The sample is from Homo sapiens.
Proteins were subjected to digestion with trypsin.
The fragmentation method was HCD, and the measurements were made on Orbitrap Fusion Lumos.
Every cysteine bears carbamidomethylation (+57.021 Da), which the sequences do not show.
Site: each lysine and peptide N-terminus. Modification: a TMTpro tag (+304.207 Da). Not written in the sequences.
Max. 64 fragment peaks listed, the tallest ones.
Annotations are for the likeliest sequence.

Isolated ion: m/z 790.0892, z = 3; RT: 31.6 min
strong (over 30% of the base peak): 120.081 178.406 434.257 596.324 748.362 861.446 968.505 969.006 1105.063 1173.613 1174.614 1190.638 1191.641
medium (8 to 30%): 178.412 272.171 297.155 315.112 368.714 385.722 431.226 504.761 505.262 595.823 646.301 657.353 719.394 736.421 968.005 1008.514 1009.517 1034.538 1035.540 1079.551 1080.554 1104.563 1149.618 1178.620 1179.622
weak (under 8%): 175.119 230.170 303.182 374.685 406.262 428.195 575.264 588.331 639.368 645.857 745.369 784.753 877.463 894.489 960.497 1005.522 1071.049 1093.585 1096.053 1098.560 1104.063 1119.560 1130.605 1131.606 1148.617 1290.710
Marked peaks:
y_1 175.119
y_2 272.171
y_5 639.368
y_6 736.421
y_6^2 368.714
y_8 894.489
y_10 1093.585
y_11 1190.638
y_11^2 595.823
y_18^2 968.005
b_1 434.257
b_3 588.331
b_4 748.362
b_5 861.446
b_6 1008.514
b_7 1079.551
b_8 1178.620
y_6-NH3 719.394
y_8-NH3 877.463
y_9-NH3 1005.522
y_11-NH3 1173.613
a_1 406.262
PAQ internal 297.155
PGC internal 315.112
PGCL internal 428.195
PGCLF internal 575.264
PGCLFA internal 646.301
Imm-F 120.081
b_7+i 1080.554
y_11-NH3+i 1174.614
y_11+i 1191.641
Peptide: EPGCLFAVPAQSAPPNRPR
Confidence: very strong, 99%
Modifications: only the fixed ones | Elemental formula: C98[13C]7H167N29[15N]2O29S | Theoretical neutral mass: 2367.2442 Da | Bond coverage: 13 of 18 | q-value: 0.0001 | Protein: Disintegrin and metalloproteinase domain-containing protein 11 (ADAM11, O75078) | Location: 202-220 | Species: Homo sapiens | Observed mass: 2367.246 Da | Order taken from the database: P2-G3, A10-Q11, S12-A13, P15-R17